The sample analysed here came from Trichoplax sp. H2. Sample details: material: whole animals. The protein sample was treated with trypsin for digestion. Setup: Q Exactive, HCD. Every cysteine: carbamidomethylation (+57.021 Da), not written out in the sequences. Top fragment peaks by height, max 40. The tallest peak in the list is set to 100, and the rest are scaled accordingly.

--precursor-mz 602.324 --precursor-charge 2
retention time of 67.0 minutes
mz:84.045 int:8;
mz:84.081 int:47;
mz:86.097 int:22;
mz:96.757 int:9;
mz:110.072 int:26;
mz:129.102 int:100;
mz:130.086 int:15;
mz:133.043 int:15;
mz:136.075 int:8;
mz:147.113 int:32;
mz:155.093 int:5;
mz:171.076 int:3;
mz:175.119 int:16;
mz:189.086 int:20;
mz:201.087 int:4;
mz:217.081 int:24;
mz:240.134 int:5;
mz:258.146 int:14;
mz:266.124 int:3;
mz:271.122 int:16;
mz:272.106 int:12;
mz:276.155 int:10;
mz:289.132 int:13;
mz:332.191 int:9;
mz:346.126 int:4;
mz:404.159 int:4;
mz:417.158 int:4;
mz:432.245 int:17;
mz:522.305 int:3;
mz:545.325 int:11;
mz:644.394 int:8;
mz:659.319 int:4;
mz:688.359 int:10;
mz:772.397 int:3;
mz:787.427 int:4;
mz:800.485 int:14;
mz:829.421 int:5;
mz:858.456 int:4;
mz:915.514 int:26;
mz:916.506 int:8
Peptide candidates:
1. CKDGVVIGVEK (secure)
Monoisotopic mass: 1202.6329 Da
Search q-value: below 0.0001
Source protein: Proteasome subunit alpha type (TRIADDRAFT_63422, B3SAI5)
Fragment ions: y1-H2O 129.102, K-NH3 immonium 84.081, y1 147.113, y9 915.514, L/I immonium 86.097, y4 432.245, b2-H2O 271.122, a1 133.043, y1-NH3 130.086, y2-H2O 258.146, y8 800.485, b2 289.132, b2-NH3 272.106, y5 545.325, y2 276.155, E-H2O immonium 84.045, y6 644.394, b8 829.421, b3 404.159, b6 659.319, y10^2 522.305, b7 772.397